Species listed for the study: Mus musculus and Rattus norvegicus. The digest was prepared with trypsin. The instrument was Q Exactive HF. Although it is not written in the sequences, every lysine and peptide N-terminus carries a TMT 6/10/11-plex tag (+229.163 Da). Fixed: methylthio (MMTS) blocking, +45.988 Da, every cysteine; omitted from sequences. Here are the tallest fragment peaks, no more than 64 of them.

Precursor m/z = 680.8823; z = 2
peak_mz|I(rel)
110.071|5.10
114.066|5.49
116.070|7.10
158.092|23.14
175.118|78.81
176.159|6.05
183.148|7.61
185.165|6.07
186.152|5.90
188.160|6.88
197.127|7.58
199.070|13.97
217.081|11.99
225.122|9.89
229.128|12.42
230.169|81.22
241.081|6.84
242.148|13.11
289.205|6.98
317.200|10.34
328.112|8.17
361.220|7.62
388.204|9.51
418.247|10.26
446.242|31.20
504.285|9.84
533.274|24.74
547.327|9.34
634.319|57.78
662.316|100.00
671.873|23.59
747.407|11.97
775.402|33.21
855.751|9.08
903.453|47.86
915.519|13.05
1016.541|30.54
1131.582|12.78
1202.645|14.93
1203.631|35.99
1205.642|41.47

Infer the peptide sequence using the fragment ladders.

Given a precursor m/z of 680.8823 and a charge of 2+, the neutral mass equals 1359.750 Da.

b-ion series, N-terminus onward, starting at 1.007 (a proton):
b1 317.200: +316.193 = S with the terminal +229.16
b2 446.242: +129.042 = E
b3 533.274: +87.032 = S
b4 662.316: +129.042 = E
b5 775.402: +113.086 = L/I
b6 903.453: +128.051 = Q
b7 1016.541: +113.088 = L/I
MH+ less water exceeds the last b ion by 326.21, corresponding to unidentified residues

Combined: SESELQL<326.21>. These steps give only the mass of each gap. Read L as L or I.

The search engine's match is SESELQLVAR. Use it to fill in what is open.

326.21 Da is VAR, whose residues add up to 326.207.
Its calculated mass is 1359.756 Da, and the precursor gives 1359.750.

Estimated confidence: 99%
Ion assignments:
158.092,y1-NH3
175.118,y1
199.070,internal ES-H2O
217.081,internal ES
229.128,y2-NH3
230.169,cleaved tag
242.148,internal LQ
289.205,a1
317.200,b1
418.247,a2
446.242,b2
533.274,b3
634.319,a4
662.316,b4
671.873,prec-H2O^2+
747.407,a5
775.402,b5
903.453,b6
915.519,y8
1016.541,b7